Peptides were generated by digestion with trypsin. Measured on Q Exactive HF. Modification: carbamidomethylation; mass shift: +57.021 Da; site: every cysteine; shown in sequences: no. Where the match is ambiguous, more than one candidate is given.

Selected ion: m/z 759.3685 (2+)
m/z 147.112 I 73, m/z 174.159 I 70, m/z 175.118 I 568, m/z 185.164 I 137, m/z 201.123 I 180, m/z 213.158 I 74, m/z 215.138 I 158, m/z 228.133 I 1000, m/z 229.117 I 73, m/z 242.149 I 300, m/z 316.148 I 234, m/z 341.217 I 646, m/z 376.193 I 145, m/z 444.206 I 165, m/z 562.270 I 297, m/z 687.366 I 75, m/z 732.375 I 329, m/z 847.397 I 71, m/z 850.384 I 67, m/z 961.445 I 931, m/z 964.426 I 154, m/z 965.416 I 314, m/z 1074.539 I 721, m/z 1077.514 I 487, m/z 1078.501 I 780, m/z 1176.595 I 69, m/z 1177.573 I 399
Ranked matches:
* SDLQINDGIWGGSR | 98%
Modifications: none | Formula: C64H100N20O23 | Cleavages seen: 8 of 13 | Neutral mass: 1516.722 Da | Order not fixed by the main ion series: S1-L3, G8-I9, G11-S13
Peak identities:
y1	175.118
int. DL-CO	201.123
int. IN	228.133
int. DL	229.117
int. LQ	242.149
b3	316.148
y4	376.193
b4	444.206
y5	562.270
y7	732.375
y8	847.397
y9	961.445